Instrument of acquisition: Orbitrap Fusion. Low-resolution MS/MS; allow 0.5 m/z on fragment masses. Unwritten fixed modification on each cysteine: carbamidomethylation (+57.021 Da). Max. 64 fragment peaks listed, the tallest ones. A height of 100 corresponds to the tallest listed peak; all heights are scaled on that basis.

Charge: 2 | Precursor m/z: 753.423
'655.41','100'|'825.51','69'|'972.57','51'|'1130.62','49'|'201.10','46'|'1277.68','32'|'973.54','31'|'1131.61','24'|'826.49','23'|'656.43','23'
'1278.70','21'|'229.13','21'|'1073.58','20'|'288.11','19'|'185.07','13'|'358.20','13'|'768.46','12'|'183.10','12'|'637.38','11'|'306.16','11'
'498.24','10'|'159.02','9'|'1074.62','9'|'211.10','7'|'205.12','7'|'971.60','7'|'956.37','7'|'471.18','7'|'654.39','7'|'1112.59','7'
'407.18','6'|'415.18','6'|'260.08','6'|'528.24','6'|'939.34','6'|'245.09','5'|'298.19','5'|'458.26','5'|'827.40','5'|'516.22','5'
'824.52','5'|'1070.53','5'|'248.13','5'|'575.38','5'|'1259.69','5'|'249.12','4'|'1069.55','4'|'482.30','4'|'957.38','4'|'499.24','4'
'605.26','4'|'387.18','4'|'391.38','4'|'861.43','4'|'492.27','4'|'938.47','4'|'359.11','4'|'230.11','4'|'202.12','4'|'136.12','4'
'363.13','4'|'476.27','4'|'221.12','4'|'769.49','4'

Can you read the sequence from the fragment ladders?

Precursor (2+) at m/z 753.423: neutral mass 1504.831 Da.

Here is the y series, read from the C-terminus and starting from water plus a proton (19.018):
y(n) 185.07: +166.05 = an unread stretch
y(n) 298.19: +113.12 = L/I
y(n) 655.41: +357.22 = an unread stretch
y(n) 768.46: +113.05 = L/I
y(n) 825.51: +57.05 = G
y(n) 972.57: +147.06 = F
y(n) 1073.58: +101.01 = T
y(n) 1130.62: +57.04 = G
y(n) 1277.68: +147.06 = F
Last y ion to whole peptide (MH+): 228.16 = a gap consistent with D + L/I, or E + V, or M + P, or N + N

Sequence with mass gaps: <gap 228.16>FGTFGL<gap 357.22>L<gap 166.05>. L is written for L/I.

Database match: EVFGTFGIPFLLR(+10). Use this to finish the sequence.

228.16 = EV (calculated 228.111)
357.22 = PFL (calculated 357.205)
166.05 = R(+10) (calculated 166.109)
Calculated mass 1504.832 Da; observed 1504.831 Da.

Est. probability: 0.99
Annotated peaks: y1 = 185.07, a2 = 201.10, b2-H2O = 211.10, b2 = 229.13, y2 = 298.19, b3-H2O = 358.20, b4-H2O = 415.18, b5-H2O = 516.22, y5-H2O = 637.38, y5 = 655.41, y5 M+1 = 656.43, y6 = 768.46, y6 M+1 = 769.49, y7 = 825.51, y7 M+1 = 826.49, y8 = 972.57, y8 M+1 = 973.54, y9 = 1073.58, y9 M+1 = 1074.62, y10-H2O = 1112.59, y10 = 1130.62, y10 M+1 = 1131.61, y11-H2O = 1259.69, y11 = 1277.68, y11 M+1 = 1278.70